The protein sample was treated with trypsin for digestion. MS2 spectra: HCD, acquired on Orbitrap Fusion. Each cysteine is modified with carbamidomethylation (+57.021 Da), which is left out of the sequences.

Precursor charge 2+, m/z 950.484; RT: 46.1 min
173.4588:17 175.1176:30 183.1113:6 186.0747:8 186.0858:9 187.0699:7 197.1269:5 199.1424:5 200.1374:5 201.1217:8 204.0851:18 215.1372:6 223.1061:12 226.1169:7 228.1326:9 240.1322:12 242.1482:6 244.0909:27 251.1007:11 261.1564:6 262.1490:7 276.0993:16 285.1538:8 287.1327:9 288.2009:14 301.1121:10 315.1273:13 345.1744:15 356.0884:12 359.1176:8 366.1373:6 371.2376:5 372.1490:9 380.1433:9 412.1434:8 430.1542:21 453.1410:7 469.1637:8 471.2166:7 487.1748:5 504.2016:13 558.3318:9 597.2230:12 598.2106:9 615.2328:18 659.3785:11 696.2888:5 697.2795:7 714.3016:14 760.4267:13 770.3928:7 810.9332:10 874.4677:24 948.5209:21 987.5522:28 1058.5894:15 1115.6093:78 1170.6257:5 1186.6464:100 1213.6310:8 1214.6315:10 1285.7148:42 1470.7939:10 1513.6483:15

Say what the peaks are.
175.1176 is y1 +R, 288.2009 is y2 +L, 558.3318 is y5 +GNV, 659.3785 is y6 +T, 760.4267 is y7 +T, 874.4677 is y8 +N, 987.5522 is y9 +L, 1058.5894 is y10 +A, 1115.6093 is y11 +G, 1186.6464 is y12 +A, 1285.7148 is y13 +V, 1470.7939 is y15 +GQ, 244.0909 is b3 +AGD, 315.1273 is b4 +A, 430.1542 is b5 +D, 487.1748 is b6 +G, 615.2328 is b7 +Q, 714.3016 is b8 +V, 412.1434 is b5-18, 469.1637 is b6-18, 597.2230 is b7-18, 598.2106 is b7-17, 696.2888 is b8-18, 697.2795 is b8-17, 287.1327 is a4, 186.0858 is internal-GQ, 187.0699 is internal-DA, 200.1374 is internal-QV-28, 228.1326 is internal-QV, 242.1482 is internal-GAL, 285.1538 is internal-GQV, 301.1121 is internal-DGQ, 359.1176 is internal-GDAD, 372.1490 is internal-ADGQ

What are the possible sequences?
AGDADGQVAGALNTTGNVLR [high, 99%]

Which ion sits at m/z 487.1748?
At m/z 487.1748 the ion is b6, which denotes the first 6 residues (AGDADG), charge 1+.

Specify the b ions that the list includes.
b3, b4, b5, b6, b7 and b8.

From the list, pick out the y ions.
y1, y2, y5, y6, y7, y8, y9, y10, y11, y12, y13 and y15.

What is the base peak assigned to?
The peak at m/z 1186.6464 is assigned to y12, which represents the last 12 residues (AGALNTTGNVLR), charge 1+.